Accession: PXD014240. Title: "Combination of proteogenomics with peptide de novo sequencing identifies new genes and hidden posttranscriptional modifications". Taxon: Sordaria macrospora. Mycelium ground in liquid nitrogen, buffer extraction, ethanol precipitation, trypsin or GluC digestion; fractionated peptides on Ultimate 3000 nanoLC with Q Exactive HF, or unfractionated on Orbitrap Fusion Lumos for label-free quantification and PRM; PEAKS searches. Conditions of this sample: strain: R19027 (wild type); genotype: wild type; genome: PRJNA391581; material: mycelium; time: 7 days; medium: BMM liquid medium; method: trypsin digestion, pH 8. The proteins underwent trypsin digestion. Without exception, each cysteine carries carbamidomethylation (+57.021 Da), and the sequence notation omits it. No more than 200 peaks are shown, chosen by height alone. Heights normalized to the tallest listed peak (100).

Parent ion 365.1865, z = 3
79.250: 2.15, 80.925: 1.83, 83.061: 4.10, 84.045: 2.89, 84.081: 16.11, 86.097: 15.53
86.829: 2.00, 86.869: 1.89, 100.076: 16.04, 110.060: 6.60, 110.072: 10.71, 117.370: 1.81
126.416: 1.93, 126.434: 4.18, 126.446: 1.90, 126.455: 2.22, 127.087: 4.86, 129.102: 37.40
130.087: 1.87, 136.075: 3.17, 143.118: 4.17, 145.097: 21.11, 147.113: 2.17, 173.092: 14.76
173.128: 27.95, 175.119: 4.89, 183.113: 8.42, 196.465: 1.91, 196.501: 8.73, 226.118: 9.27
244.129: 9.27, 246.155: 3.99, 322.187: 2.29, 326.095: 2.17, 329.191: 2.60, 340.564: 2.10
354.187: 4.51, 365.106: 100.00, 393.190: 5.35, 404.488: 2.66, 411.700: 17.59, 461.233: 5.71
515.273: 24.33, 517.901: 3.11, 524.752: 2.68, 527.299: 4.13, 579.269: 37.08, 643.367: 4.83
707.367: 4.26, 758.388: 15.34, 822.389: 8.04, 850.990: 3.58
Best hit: ATVDKWM(ox)AR
Posterior probability: 99%
Chemical formula: C47H76N14O14S | Precursor error: -0.9 ppm | Explained intensity: 38% | Bond coverage: 7 of 8 | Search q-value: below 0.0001 | Protein match: Amine oxidase domain-containing protein (SMACR_02745, A0A8S8ZZT3) | Residues: 683-691 | Organism: Sordaria macrospora | Neutral mass: 1092.538 Da | Stretches of unproven order: A1-T2
What each peak is: 84.081: imm(K-NH3), 145.097: a2, 173.092: b2, 175.119: y1, 246.155: y2, 322.187: y5-CH4SO²⁺, 329.191: y3-CH4SO, 354.187: y5²⁺, 393.190: y3, 411.700: y6²⁺, 461.233: y7²⁺, 515.273: b5, 579.269: y4, 643.367: y5-CH4SO, 707.367: y5, 758.388: y6-CH4SO, 822.389: y6